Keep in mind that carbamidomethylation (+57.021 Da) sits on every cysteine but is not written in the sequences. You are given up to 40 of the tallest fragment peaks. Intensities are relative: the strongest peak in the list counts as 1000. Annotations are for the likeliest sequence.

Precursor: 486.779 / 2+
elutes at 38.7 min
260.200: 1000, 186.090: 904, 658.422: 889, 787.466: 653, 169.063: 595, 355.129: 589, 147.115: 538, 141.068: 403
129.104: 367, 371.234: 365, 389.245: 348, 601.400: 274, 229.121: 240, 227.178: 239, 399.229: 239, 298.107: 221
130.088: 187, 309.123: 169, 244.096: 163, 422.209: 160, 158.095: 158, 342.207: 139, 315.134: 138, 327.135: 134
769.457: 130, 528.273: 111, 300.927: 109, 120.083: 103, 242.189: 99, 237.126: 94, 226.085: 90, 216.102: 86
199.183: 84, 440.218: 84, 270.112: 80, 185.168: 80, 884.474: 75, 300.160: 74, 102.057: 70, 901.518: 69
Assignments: {"y1": 147.115, "y2": 260.200, "y3": 389.245, "y5": 601.400, "y6": 658.422, "y7": 787.466, "y8": 901.518, "b2": 186.090, "b3": 315.134, "y1-H2O": 129.104, "y1-NH3": 130.088, "y2-H2O": 242.189, "y3-H2O": 371.234, "y7-H2O": 769.457, "b2-NH3": 169.063, "b3-NH3": 298.107, "b4-NH3": 355.129, "a2": 158.095, "NE-CO internal": 216.102, "NE-H2O internal": 226.085, "VE internal": 229.121, "NE internal": 244.096, "EGI internal": 300.160, "IVE internal": 342.207, "EGIV internal": 399.229, "Imm-E": 102.057}
Peptide candidates:
1) ANEGIVEIK | almost certain, 99%
Formula: C42H73N11O15
Explained intensity: 82%
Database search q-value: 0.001
Protein match: Proline--tRNA ligase (proS, A0A7Z8G4K5)
Location: 534-542
Neutral mass: 971.543 Da
Order not shown by the fragments: I5-V6

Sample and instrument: Experimental condition: material: bacterial cells; medium: meat simulation medium; time: exponential growth phase. The sample was digested using trypsin. Peptides were fragmented with HCD and the spectra were recorded on Q Exactive HF-X.